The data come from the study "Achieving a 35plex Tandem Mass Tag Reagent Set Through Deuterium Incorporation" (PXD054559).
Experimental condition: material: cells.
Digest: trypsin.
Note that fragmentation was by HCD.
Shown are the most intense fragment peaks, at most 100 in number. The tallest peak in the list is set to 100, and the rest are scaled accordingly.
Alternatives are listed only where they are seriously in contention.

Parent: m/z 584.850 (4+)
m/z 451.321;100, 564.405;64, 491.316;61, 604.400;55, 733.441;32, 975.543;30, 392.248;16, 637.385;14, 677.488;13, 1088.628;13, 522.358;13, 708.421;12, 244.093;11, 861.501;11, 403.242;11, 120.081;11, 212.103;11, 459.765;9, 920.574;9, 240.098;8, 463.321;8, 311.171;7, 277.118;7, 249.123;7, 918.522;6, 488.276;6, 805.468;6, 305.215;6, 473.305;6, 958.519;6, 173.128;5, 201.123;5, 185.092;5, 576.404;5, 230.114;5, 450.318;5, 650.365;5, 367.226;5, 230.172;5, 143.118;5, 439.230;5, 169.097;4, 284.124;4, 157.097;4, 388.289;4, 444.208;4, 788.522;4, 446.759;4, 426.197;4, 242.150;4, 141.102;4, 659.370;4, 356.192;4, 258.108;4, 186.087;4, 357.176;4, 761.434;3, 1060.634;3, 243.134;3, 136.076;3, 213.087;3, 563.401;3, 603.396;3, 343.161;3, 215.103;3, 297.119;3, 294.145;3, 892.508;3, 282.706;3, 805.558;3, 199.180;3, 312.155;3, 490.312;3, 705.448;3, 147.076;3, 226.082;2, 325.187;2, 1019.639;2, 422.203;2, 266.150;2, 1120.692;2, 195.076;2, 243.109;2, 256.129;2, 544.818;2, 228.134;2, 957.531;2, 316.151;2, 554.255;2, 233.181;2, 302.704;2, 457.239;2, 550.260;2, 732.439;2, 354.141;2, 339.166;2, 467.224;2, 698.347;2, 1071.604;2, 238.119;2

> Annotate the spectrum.
451.321 (y1 +K[+304.2071]), 564.405 (y2 +I), 282.706 (y2^2), 677.488 (y3 +L), 920.574 (y5 +DQ), 1019.639 (y6 +V), 1120.692 (y7 +T), 392.248 (b1 +[+304.2071]-S), 491.316 (b2 +V), 604.400 (b3 +I), 733.441 (b4 +E), 861.501 (b5 +Q), 918.522 (b6 +G), 975.543 (b7 +G), 1088.628 (b8 +I), 788.522 (y4-NH3), 473.305 (b2-H2O), 957.531 (b7-H2O), 958.519 (b7-NH3), 1071.604 (b8-NH3), 463.321 (a2), 576.404 (a3), 705.448 (a4), 1060.634 (a8), 173.128 (internal-TV-CO), 186.087 (internal-QG), 201.123 (internal-TV), 212.103 (internal-QT-H2O), 215.103 (internal-VD), 228.134 (internal-GGI), 230.114 (internal-QT), 240.098 (internal-EQ-H2O), 242.150 (internal-IQ), 243.109 (internal-QGG), 243.134 (internal-IE), 244.093 (internal-DQ), 258.108 (internal-EQ), 316.151 (internal-TVD), 343.161 (internal-VDQ), 356.192 (internal-QGGI), 357.176 (internal-DQL), 444.208 (internal-QTVD), 305.215 (whole tag)

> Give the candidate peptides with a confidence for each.
1. [+304.2071]-SVIEQGGIQTVDQLIK[+304.2071] [0.99]

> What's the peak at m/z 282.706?
mz=282.706; ion=y2^2; description=the last 2 residues (IK), charge 2+

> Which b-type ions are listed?
b1, b2, b3, b4, b5, b6, b7 and b8.

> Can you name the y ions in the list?
y1, y2, y3, y5, y6 and y7.

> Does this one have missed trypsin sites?
Zero.